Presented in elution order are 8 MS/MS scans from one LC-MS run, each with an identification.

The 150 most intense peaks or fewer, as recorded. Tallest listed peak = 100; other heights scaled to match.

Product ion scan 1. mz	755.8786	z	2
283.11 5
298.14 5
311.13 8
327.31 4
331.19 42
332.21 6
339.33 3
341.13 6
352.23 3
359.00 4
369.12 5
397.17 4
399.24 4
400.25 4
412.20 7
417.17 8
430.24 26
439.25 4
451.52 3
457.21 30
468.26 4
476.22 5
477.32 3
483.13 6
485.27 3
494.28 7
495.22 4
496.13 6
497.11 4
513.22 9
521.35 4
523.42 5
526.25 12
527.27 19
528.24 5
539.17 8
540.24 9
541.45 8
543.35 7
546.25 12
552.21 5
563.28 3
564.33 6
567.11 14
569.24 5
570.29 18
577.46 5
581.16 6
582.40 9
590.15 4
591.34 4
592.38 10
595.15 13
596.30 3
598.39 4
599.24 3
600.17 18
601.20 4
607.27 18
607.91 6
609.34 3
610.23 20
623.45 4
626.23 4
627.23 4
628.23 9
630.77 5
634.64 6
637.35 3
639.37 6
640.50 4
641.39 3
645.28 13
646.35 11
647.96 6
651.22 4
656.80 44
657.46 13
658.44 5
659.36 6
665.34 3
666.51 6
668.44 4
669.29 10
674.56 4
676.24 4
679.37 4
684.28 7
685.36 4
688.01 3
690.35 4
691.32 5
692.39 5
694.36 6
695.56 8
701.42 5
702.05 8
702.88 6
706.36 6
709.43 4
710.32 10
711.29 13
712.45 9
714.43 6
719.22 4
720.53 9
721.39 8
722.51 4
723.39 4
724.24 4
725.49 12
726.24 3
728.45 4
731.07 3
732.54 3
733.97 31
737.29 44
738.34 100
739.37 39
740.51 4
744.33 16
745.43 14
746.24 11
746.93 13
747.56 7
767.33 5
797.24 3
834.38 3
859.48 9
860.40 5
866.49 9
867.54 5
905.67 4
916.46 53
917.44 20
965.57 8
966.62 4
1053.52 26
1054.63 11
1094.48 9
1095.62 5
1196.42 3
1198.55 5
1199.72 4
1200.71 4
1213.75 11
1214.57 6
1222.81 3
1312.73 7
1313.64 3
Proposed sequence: VVVC[+57.0215]HGDVVEQGGR (very strong)
Bond coverage: 9 of 13
Precursor neutral mass: 1509.743 Da
Residues the ladder does not order: Q11-R14
Fragment assignments: b3+ = 298.14, y4+ = 417.17, a4+ or y8++ = 430.24, y10++ = 527.27, y5+ = 546.25, b5+ = 595.15, b5+ isotope = 596.30, y11++ = 607.27, y6-NH3+ = 628.23, y6+ = 645.28, y12++ = 656.80, y7+ = 744.33, precursor-H2O++ = 746.93, b7+ = 767.33, y8+ = 859.48, y8+ isotope = 860.40, b8+ = 866.49, b8+ isotope = 867.54, y9+ = 916.46, y9+ isotope = 917.44, b9+ = 965.57, b9+ isotope = 966.62, y10+ = 1053.52, y10+ isotope = 1054.63, b10+ = 1094.48, b10+ isotope = 1095.62

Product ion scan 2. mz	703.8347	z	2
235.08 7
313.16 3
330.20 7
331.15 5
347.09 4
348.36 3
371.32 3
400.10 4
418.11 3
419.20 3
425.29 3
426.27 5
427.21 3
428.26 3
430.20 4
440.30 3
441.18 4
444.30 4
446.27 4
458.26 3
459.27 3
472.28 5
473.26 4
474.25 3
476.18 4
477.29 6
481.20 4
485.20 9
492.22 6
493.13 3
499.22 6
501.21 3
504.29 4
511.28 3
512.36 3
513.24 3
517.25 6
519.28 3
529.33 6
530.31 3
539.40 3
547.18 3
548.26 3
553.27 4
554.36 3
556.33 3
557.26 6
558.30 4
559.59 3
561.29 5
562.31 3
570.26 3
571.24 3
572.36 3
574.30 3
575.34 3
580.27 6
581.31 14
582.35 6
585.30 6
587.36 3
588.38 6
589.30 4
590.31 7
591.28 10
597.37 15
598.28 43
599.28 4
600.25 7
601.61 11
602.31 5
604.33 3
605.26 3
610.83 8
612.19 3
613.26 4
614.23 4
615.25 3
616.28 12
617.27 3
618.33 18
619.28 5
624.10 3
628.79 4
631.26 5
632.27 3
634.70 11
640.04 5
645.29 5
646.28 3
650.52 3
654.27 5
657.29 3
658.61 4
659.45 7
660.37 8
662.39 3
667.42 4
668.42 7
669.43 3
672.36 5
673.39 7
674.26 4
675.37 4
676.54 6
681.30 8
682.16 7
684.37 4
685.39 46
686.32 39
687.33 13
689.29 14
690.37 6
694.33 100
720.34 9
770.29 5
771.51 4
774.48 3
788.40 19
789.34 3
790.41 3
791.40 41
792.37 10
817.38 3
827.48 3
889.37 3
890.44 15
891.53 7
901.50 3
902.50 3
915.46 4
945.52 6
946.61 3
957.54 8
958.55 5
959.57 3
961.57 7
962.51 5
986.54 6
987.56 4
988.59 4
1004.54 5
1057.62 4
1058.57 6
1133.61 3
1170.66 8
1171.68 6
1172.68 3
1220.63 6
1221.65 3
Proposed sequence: VSSGDAVAEVETDK (very strong)
Bond coverage: 8 of 13
Precursor neutral mass: 1405.655 Da
Residues the ladder does not order: V1-S2, G4-D5, E11-K14
Fragment assignments: b4-H2O+ = 313.16, b5-H2O+ = 428.26, y4+ = 492.22, b6-H2O+ = 499.22, b6+ = 517.25, y5-NH3+ = 574.30, y5+ = 591.28, b7-H2O+ = 598.28, b7-H2O+ isotope = 599.28, b7+ = 616.28, b7+ isotope = 617.27, b8+ = 687.33, precursor-H2O++ = 694.33, y6+ = 720.34, a9+ = 788.40, y7+ = 791.40, y7+ isotope = 792.37, y8+ = 890.44, y8+ isotope = 891.53, b10+ = 915.46, y9+ = 961.57, y9+ isotope = 962.51, y11+ = 1133.61, y12+ = 1220.63, y12+ isotope = 1221.65

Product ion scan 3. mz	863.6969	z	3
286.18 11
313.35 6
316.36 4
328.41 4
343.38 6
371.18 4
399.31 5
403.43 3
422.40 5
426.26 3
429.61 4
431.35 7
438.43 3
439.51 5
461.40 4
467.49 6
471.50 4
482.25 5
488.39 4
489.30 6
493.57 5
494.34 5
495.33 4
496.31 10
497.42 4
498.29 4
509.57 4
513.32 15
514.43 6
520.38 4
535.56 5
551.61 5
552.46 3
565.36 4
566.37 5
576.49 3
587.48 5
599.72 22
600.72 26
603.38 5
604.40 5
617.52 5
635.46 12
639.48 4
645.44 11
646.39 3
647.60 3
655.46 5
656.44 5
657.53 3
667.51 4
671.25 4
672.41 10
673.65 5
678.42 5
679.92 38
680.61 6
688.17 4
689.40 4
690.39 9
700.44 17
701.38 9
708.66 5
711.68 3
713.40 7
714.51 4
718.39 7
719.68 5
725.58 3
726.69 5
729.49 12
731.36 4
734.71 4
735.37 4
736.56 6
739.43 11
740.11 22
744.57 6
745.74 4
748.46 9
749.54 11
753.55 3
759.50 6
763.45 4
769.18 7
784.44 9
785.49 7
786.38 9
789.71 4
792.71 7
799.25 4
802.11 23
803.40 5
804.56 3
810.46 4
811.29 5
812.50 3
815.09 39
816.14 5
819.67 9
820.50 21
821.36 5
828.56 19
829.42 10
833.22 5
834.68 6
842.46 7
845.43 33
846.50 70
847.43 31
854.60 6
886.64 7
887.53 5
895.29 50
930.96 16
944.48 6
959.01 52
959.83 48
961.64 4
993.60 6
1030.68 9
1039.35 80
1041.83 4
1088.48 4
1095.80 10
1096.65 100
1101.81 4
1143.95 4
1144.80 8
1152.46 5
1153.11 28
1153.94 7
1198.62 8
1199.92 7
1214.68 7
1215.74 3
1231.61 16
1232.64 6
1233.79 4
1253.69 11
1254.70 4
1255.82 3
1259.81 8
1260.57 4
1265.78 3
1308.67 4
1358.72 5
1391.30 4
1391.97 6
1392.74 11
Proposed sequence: ADVLNC[+57.0215]GAC[+57.0215]GNVC[+57.0215]PDVQTC[+57.0215]HEGR (very strong)
Bond coverage: 13 of 22
Precursor neutral mass: 2588.069 Da
Residues the ladder does not order: D2-V3, G7-A8, P14-Q17, T18-C19, H20-R23
Fragment assignments: b3+ = 286.18, b4+ = 399.31, b5-NH3+ = 496.31, b5-NH3+ isotope = 497.42, y4+ = 498.29, b5+ = 513.32, b5+ isotope = 514.43, y10++ = 599.72, a6+ = 645.44, y11++ = 679.92, y12++ = 729.49, y6+ = 759.50, b8-NH3+ = 784.44, y13++ = 786.38, y21+++ or b15++ = 802.11, y14++ = 815.09, y15++ = 895.29, y17++ = 959.01, y18++ = 1039.35, y19++ = 1095.80, y10+ = 1198.62, b12+ = 1231.61, b12+ isotope = 1232.64, y22++ = 1259.81, y11+ = 1358.72

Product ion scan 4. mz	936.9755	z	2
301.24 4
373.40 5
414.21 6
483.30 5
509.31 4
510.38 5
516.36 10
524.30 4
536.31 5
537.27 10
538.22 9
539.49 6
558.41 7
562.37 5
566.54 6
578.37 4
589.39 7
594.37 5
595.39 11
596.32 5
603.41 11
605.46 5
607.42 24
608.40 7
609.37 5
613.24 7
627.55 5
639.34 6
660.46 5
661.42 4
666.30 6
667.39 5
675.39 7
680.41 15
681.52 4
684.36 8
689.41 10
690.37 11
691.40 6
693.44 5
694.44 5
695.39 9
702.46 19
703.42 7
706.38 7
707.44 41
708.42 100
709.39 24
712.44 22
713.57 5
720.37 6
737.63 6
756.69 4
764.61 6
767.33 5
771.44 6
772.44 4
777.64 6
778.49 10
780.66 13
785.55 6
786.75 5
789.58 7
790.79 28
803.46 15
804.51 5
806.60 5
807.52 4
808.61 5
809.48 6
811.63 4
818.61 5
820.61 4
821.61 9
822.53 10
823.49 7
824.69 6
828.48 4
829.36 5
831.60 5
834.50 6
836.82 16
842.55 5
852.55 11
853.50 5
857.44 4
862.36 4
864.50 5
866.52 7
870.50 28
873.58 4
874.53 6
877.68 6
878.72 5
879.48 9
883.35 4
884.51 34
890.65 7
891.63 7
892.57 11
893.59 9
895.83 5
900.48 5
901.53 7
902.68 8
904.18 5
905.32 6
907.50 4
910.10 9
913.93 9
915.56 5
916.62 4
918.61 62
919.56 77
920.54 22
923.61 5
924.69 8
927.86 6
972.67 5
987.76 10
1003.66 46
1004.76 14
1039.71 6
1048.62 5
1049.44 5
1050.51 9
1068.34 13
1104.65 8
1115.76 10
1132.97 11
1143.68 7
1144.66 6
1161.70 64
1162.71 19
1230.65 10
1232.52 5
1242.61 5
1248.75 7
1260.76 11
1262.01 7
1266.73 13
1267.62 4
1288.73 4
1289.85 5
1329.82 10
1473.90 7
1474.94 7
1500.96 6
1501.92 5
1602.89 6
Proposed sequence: AGQVEQVGTPEAVYATPR (very strong)
Bond coverage: 8 of 17
Precursor neutral mass: 1871.936 Da
Residues the ladder does not order: A1-Q6, P10-E11, Y14-A15, T16-R18
Fragment assignments: y3+ = 373.40, y5-H2O+ = 589.39, b6-H2O+ = 595.39, y5+ = 607.42, y5+ isotope = 608.40, a7+ = 684.36, y6-NH3+ = 689.41, b7-NH3+ = 695.39, y6+ = 706.38, b7+ = 712.44, b7+ isotope = 713.57, y7+ = 777.64, a9+ = 842.55, b9-H2O+ = 852.55, b9+ = 870.50, y17-H2O++ = 892.57, y9+ = 1003.66, y9+ isotope = 1004.76, y10+ = 1104.65, y11-H2O+ = 1143.68, y11+ = 1161.70, y11+ isotope = 1162.71, b13-H2O+ = 1248.75, y12+ = 1260.76, b13+ = 1266.73, b13+ isotope = 1267.62

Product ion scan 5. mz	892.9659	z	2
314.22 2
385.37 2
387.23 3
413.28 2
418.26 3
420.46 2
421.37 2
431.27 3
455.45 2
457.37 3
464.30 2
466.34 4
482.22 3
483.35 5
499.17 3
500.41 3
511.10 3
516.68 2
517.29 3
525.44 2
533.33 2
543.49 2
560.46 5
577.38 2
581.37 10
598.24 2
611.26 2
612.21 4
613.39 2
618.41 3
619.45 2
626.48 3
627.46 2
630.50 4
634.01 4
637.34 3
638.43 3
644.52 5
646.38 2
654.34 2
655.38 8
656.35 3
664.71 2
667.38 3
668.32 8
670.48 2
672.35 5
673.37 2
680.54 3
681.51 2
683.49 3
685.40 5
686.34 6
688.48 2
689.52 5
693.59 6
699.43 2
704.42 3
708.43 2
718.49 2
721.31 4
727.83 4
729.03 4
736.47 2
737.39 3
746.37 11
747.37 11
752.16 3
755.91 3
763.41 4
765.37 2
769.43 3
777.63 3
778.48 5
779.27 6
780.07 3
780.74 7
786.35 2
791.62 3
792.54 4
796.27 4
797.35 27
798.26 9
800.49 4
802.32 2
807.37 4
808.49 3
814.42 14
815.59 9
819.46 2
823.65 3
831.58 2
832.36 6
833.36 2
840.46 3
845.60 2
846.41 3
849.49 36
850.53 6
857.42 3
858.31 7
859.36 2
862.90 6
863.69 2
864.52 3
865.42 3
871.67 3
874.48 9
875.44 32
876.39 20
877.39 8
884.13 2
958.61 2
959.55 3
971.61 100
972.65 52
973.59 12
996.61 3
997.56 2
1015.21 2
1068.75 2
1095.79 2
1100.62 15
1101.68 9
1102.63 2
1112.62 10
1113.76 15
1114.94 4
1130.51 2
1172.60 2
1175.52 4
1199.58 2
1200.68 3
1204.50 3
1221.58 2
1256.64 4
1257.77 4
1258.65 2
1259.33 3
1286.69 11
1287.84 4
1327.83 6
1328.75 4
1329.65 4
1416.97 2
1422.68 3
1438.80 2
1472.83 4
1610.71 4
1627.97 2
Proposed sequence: NAQGQWEPPPVGHVIR (very strong)
Bond coverage: 9 of 15
Precursor neutral mass: 1783.917 Da
Residues the ladder does not order: N1-Q3, G4-Q5, G12-H13, V14-R16
Fragment assignments: b3+ = 314.22, y3+ = 387.23, b5-NH3+ = 482.22, b5+ = 499.17, y5+ = 581.37, b6-H2O+ = 667.38, b6-NH3+ = 668.32, y6+ = 680.54, y6+ isotope = 681.51, b6+ = 685.40, y7+ = 777.63, a7+ = 786.35, b7-H2O+ = 796.27, b7-NH3+ = 797.35, b7-NH3+ isotope = 798.26, b7+ = 814.42, b7+ isotope = 815.59, y8+ = 874.48, y9+ = 971.61, y9+ isotope = 972.65, y10+ = 1100.62, y10+ isotope = 1101.68, b11+ = 1204.50, y11+ = 1286.69, y11+ isotope = 1287.84

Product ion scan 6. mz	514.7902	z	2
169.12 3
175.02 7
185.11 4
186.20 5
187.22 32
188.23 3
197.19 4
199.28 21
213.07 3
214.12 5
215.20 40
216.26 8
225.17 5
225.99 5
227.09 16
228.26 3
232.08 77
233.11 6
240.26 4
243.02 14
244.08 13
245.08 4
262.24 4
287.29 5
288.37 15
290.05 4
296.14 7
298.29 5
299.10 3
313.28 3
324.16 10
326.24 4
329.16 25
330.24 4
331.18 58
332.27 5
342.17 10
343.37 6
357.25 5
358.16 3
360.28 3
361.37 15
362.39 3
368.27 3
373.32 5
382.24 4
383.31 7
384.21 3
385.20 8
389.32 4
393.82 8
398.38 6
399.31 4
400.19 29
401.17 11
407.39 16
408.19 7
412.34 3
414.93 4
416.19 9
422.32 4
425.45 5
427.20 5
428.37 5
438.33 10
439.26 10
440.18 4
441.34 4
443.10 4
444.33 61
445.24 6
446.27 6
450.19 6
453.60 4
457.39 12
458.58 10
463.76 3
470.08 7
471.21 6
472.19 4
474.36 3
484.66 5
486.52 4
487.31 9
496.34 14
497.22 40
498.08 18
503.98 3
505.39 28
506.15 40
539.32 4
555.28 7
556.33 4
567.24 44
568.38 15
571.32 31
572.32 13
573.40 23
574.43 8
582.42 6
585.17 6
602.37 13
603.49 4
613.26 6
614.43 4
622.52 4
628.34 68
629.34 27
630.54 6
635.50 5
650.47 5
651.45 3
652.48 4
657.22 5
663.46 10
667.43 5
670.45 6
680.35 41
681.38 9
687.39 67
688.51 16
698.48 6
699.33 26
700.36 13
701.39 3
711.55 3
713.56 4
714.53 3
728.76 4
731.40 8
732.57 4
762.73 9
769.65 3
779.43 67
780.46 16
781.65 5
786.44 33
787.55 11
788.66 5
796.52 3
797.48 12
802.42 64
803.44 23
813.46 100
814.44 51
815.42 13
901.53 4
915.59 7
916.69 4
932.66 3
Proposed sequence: ELVNELVGR (very strong)
Bond coverage: 6 of 8
Precursor neutral mass: 1027.566 Da
Residues the ladder does not order: E1-L2, G8-R9
Fragment assignments: a2+ = 215.20, b2-H2O+ = 225.17, y2+ = 232.08, b2+ = 243.02, b3-H2O+ = 324.16, y3+ = 331.18, b3+ = 342.17, y7++ = 393.82, b4-H2O+ = 438.33, b4-NH3+ = 439.26, y4+ = 444.33, y4+ isotope = 445.24, precursor-H2O++ = 506.15, b5-H2O+ = 567.24, b5-H2O+ isotope = 568.38, y5+ = 573.40, y5+ isotope = 574.43, b6-H2O+ = 680.35, y6+ = 687.39, y6+ isotope = 688.51, b7-H2O+ = 779.43, y7+ = 786.44, y7+ isotope = 787.55, b7+ = 797.48

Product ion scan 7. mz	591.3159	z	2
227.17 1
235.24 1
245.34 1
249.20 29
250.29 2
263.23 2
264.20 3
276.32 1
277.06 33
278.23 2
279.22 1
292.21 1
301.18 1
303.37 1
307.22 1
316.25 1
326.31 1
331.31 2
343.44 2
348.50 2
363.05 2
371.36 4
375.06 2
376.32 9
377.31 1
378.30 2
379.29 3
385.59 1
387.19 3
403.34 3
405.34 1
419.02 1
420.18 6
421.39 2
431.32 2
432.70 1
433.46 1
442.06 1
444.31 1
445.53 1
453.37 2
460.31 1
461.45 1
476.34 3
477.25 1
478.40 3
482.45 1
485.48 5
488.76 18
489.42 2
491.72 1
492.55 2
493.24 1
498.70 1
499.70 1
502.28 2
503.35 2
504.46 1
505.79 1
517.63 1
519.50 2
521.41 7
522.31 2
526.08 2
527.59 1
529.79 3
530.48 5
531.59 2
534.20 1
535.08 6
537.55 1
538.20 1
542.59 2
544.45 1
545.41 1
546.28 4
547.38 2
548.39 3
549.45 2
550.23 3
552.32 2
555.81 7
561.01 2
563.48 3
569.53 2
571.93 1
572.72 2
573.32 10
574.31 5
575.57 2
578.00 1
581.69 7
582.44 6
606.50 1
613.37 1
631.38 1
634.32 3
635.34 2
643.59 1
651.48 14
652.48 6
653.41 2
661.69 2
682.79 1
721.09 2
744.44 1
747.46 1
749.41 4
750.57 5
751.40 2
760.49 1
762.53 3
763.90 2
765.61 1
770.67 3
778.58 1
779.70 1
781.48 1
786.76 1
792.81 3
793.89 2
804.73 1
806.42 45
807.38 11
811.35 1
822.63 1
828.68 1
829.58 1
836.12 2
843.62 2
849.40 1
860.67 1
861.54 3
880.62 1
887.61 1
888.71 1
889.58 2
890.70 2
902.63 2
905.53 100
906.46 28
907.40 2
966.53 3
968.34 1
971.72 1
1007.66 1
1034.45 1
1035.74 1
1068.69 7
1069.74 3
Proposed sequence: IYVGDITSWK (very strong)
Bond coverage: 7 of 9
Precursor neutral mass: 1180.617 Da
Residues the ladder does not order: S8-K10
Fragment assignments: a2+ = 249.20, b2+ = 277.06, b3+ = 376.32, b3+ isotope = 377.31, y3+ = 420.18, y4+ = 521.41, y4+ isotope = 522.31, b5+ = 548.39, b5+ isotope = 549.45, y5+ = 634.32, y6+ = 749.41, b7+ = 762.53, y7+ = 806.42, y7+ isotope = 807.38, y8+ = 905.53, y8+ isotope = 906.46, y9+ = 1068.69, y9+ isotope = 1069.74

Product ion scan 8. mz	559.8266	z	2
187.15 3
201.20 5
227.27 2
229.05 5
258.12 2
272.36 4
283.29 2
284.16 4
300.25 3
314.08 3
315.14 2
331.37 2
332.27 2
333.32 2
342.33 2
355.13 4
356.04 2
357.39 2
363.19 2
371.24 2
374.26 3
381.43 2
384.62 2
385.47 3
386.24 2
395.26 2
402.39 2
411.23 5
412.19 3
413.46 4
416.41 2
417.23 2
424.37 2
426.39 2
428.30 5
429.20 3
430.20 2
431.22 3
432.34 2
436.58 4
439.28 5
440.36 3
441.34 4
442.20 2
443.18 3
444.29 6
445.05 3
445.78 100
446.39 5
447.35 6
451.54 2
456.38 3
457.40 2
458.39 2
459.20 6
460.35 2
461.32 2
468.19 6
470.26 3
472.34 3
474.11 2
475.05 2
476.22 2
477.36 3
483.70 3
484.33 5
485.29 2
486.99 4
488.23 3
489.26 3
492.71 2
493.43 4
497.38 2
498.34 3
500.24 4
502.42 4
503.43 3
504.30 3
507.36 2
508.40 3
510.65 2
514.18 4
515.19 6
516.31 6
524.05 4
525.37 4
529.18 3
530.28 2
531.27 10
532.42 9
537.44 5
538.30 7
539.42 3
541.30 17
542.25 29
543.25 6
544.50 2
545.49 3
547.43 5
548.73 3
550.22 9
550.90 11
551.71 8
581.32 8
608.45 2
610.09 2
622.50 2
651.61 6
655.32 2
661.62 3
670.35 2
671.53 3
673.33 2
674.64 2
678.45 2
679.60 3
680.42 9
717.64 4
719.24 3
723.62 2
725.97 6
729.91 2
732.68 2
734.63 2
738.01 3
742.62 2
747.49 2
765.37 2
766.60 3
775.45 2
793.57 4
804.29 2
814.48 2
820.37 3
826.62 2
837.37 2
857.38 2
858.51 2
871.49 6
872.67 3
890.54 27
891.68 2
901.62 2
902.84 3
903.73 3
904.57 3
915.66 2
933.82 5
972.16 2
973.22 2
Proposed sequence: DLPIVIYTGK (very strong)
Bond coverage: 5 of 9
Precursor neutral mass: 1117.639 Da
Residues the ladder does not order: D1-L2, P3-I4, T8-K10
Fragment assignments: b2+ = 229.05, a4+ = 411.23, b4+ = 439.28, y8++ = 445.78, y4+ = 468.19, b5+ = 538.30, b5+ isotope = 539.42, precursor-H2O++ = 550.90, y5+ = 581.32, y6+ = 680.42, b7+ = 814.48, y8+ = 890.54, y8+ isotope = 891.68

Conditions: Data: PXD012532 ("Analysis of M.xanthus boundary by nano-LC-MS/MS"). Species: Myxococcus xanthus DK 1622. Colony cells at interaction zone scraped from CTT agar, sonicated in PBS, reduced/alkylated, filter desalted, trypsin in-solution digest, ZipTip C18; nano-LC C18 (Reprosil) 120 min gradient, LTQ Orbitrap Velos Pro, DDA top10 CID. Sample details: strain: DK1622; material: colony cells from interaction zone; medium: CTT agar (1.5%); pairing: wild type with wild type (non-boundary); genotype: wild type. Enzyme used for proteolysis: trypsin. Mass spectrometer LTQ Orbitrap Velos, fragmentation CID. Fragments were measured at unit resolution, so match them within 0.5 m/z.